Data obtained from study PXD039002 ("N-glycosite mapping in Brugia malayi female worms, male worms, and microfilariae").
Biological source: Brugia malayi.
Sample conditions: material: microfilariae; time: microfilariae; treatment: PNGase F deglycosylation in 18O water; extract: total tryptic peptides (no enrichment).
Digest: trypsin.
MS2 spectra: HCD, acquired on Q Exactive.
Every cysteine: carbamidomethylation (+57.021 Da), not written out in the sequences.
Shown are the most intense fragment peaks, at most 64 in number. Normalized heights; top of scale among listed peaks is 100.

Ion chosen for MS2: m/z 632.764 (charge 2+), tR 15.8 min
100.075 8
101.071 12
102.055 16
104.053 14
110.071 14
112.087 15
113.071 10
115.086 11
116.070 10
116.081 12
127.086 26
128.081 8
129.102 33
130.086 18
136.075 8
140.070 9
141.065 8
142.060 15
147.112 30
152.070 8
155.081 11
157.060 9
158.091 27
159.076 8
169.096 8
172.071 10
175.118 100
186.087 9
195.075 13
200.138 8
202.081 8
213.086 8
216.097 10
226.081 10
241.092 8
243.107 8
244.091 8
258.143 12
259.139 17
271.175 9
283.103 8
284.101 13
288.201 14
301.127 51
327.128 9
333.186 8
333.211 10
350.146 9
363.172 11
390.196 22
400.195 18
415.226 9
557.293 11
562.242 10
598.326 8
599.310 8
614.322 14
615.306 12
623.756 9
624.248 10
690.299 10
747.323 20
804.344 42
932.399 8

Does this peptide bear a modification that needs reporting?
No modification to report.

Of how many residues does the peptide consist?
Residues: 14.

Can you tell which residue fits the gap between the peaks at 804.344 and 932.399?
Spacing 128.055 -> glutamine (Q), residue mass 128.059.

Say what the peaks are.
147.112 is y1, 390.196 is y4, 562.242 is y6, 690.299 is y8, 747.323 is y9, 804.344 is y10, 932.399 is y11, 129.102 is y1-H2O, 130.086 is y1-NH3, 258.143 is y2-H2O, 623.756 is p-H2O 2+, 624.248 is p-NH3 2+, 172.071 is internal GGG, 186.087 is internal GGA, 243.107 is internal QGG, 244.091 is internal AGD, 101.071 is Q immonium, 102.055 is E immonium, 104.053 is M immonium

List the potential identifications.
MSNQGGGAGDGGEK - very high

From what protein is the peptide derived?
Bm3093, isoform a; Bm3093, isoform c (Bm3093, A0A1I9G6C5), residues 297 to 310 (shared; other genes: 1).

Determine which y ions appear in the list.
y1, y4, y6, y8, y9, y10 and y11.

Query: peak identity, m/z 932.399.
Ion y11 is the peak at m/z 932.399: the last 11 residues (QGGGAGDGGEK), charge 1+.